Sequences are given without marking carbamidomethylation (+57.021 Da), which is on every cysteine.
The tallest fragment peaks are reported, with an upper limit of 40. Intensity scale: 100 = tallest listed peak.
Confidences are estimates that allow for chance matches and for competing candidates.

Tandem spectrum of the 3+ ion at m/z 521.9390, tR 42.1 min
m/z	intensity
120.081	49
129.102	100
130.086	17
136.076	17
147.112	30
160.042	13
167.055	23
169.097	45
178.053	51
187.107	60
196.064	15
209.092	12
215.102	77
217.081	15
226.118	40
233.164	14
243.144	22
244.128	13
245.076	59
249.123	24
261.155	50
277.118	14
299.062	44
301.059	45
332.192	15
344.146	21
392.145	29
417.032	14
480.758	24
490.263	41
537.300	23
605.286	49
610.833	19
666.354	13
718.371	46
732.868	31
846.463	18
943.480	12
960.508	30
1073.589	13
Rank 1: VDEFLNKLDGTANK
Match confidence: 0.99
Competing matches: -
Chemical formula: C68H110N18O24; Mass error: +0.7 ppm; Share of listed intensity explained: 73%; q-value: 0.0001; Organism: Aspergillus brasiliensis; Order taken from the database: G10-T11
Marked peaks:
120.081	49	immonium F
129.102	100	y_1-H2O
130.086	17	y_1-NH3
136.076	17	n/a
147.112	30	y_1
160.042	13	n/a
167.055	23	n/a
169.097	45	n/a
178.053	51	n/a
187.107	60	a_2
196.064	15	n/a
209.092	12	n/a
215.102	77	b_2
217.081	15	int(DE-CO)
226.118	40	n/a
233.164	14	n/a
243.144	22	y_2-H2O
244.128	13	y_2-NH3
245.076	59	int(DE)
249.123	24	int(EF-CO)
261.155	50	y_2
277.118	14	int(EF)
299.062	44	n/a
301.059	45	n/a
332.192	15	y_3
344.146	21	b_3
392.145	29	int(DEF)
417.032	14	n/a
480.758	24	y_9++
490.263	41	y_5
537.300	23	y_10++
605.286	49	y_6
610.833	19	y_11++
666.354	13	y_12-H2O++
718.371	46	y_7
732.868	31	y_13++
846.463	18	y_8
943.480	12	y_9-NH3
960.508	30	y_9
1073.589	13	y_10

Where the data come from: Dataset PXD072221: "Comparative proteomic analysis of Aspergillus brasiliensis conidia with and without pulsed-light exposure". Organism: Aspergillus brasiliensis CBS 101740. The sample: strain: CBS 101740; material: conidia; treatment: untreated control; dose: 0 J/cm2. The proteins underwent trypsin digestion. Instrument of acquisition: Q Exactive HF.